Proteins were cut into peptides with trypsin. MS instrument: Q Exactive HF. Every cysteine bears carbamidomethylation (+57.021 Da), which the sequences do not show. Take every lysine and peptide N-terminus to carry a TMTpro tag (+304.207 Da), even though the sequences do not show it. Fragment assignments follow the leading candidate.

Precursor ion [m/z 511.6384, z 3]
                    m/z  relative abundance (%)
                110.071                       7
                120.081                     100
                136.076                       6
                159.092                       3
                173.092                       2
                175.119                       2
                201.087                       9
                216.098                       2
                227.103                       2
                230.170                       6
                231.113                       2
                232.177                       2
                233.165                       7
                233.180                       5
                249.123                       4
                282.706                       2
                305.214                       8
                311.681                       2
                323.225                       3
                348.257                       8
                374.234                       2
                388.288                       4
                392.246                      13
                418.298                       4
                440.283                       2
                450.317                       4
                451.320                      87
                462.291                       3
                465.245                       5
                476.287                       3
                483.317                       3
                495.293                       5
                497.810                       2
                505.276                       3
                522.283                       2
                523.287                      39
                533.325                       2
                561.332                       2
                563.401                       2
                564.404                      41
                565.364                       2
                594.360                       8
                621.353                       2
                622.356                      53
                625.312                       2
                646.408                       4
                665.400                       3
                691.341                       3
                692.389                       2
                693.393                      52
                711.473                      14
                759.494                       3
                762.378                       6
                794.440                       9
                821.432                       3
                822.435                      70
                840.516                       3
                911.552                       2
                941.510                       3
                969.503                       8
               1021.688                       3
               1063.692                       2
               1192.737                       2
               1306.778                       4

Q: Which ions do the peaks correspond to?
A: 451.320: y1; 564.404: y2; 282.706: y2^2+; 711.473: y3; 840.516: y4; 911.552: y5; 392.246: b1; 523.287: b2; 622.356: b3; 693.393: b4; 822.435: b5; 969.503: b6; 505.276: b2-H2O; 495.293: a2; 594.360: a3; 665.400: a4; 794.440: a5; 941.510: a6; 173.092: internal AE-CO; 201.087: internal AE; 120.081: imm(F); 305.214: intact tag

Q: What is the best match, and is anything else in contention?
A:
#1 SMVAEFLK: confident

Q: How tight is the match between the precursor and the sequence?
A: Theoretical m/z 511.6383; mass error +0.3 ppm.

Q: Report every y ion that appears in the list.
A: y1, y2, y3, y4 and y5.